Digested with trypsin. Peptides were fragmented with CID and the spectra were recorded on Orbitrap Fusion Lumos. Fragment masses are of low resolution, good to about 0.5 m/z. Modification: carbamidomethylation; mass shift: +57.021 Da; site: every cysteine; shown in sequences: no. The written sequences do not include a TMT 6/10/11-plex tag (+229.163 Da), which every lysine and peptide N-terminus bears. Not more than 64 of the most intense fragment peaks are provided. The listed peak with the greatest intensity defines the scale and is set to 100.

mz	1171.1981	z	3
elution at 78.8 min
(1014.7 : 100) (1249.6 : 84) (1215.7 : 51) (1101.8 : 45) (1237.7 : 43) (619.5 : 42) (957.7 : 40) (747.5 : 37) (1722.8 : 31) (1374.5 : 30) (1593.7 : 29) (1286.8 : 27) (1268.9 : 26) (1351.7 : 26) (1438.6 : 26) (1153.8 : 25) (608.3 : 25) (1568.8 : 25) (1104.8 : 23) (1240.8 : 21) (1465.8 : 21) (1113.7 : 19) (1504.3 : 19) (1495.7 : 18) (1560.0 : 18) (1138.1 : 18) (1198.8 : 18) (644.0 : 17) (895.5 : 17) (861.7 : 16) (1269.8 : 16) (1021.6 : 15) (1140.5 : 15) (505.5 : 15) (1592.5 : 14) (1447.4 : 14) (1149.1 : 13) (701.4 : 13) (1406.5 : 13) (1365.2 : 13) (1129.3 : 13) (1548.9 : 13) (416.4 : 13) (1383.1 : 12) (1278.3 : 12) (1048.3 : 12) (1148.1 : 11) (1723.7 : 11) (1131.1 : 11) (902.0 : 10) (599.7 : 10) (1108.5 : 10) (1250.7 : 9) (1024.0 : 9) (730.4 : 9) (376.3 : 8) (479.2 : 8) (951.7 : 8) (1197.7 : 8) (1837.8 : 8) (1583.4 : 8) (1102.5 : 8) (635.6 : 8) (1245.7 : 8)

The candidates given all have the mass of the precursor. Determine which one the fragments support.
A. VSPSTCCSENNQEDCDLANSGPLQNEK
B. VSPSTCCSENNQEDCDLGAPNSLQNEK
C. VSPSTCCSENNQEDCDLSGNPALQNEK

Answer: A
Totals of matched b and y ions: 30 for A, 24 for B and 24 for C.

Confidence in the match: 99%
Ions assigned: y(1) 376.3 | b(2) 416.4 | y(2) 505.5 | y(3) 619.5 | y(10) 2+ 644.0 | b(5) 701.4 | y(4) 747.5 | y(14) 2+ 895.5 | y(6) 957.7 | y(7) 1014.7 | b(7) 1021.6 | y(16) 2+ 1024.0 | y(8) 1101.8 | b(17)-H2O 2+ 1104.8 | b(8) 1108.5 | b(17) 2+ 1113.7 | y(18)-H2O 2+ 1129.3 | y(18) 2+ 1138.1 | b(18) 2+ 1149.1 | y(9)-NH3 1198.8 | y(9) 1215.7 | b(9) 1237.7 | b(20)-H2O 2+ 1240.8 | b(20) 2+ 1249.6 | b(21) 2+ 1278.3 | y(10) 1286.8 | b(10) 1351.7 | b(23)-H2O 2+ 1374.5 | b(23) 2+ 1383.1 | y(22) 2+ 1406.5 | b(24) 2+ 1447.4 | b(11) 1465.8 | b(25) 2+ 1504.3 | y(25) 2+ 1548.9 | b(26) 2+ 1568.8 | y(26)-H2O 2+ 1583.4 | y(26) 2+ 1592.5 | b(12) 1593.7 | b(13) 1722.8 | b(13) 13C 1723.7 | b(14) 1837.8